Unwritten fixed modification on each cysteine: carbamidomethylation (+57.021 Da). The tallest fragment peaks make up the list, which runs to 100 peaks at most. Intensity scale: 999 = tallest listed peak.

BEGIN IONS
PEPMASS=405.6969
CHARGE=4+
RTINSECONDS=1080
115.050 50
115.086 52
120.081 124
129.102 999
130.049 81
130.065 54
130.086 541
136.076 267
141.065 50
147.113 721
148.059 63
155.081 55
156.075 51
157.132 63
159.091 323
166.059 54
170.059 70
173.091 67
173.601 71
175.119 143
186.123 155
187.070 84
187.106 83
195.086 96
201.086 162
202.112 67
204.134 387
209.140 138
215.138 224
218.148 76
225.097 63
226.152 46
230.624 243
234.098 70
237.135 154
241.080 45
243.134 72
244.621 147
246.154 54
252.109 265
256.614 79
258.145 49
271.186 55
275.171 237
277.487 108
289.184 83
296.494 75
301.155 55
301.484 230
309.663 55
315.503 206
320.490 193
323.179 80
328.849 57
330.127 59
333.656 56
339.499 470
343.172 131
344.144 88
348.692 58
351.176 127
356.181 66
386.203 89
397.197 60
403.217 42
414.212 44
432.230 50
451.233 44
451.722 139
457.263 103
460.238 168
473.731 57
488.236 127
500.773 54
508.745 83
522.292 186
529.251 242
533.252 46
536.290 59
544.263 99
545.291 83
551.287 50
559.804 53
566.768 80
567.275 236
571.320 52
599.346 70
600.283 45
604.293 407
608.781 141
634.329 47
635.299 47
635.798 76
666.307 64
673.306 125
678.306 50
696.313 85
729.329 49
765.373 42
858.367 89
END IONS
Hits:
1. GGHVHWARN(+0.98)AEEAGK, probability 95%
PTMs: deamidation on N9
Calculated mass: 1618.7601 Da
Intensity explained: 53%
Backbone bonds with an ion: 12 of 14
Measured neutral mass: 1618.758 Da
Peak identities: 115.050 is b2; 129.102 is y1-H2O; 130.086 is y1-NH3; 147.113 is y1; 159.091 is immonium W; 186.123 is y2-H2O; 187.106 is y2-NH3; 204.134 is y2; 234.098 is b3-H2O; 244.621 is b5²⁺; 252.109 is b3; 258.145 is y3-NH3; 275.171 is y3; 301.155 is b8³⁺; 330.127 is int. AEE; 339.499 is b9³⁺; 343.172 is int. ARN(+0.98); 351.176 is b4; 386.203 is y4-H2O; 414.212 is int. ARN(+0.98)A; 451.233 is b8²⁺; 460.238 is a5; 473.731 is y9²⁺; 488.236 is b5; 508.745 is b9²⁺; 529.251 is int. WARN(+0.98); 533.252 is y5; 544.263 is b10²⁺; 551.287 is int. HWAR; 566.768 is y10²⁺; 604.293 is y6; 608.781 is b11²⁺; 635.299 is y11²⁺; 673.306 is b12²⁺

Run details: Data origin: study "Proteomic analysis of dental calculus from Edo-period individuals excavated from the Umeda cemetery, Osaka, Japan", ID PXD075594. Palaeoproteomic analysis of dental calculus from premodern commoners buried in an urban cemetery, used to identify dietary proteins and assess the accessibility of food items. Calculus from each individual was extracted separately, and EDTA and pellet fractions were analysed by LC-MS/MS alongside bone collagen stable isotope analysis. Sample details: organism: Homo sapiens; material: dental calculus (archaeological). The digesting enzyme was trypsin. The measurements used Q Exactive Plus as the mass spectrometer and HCD for fragmentation.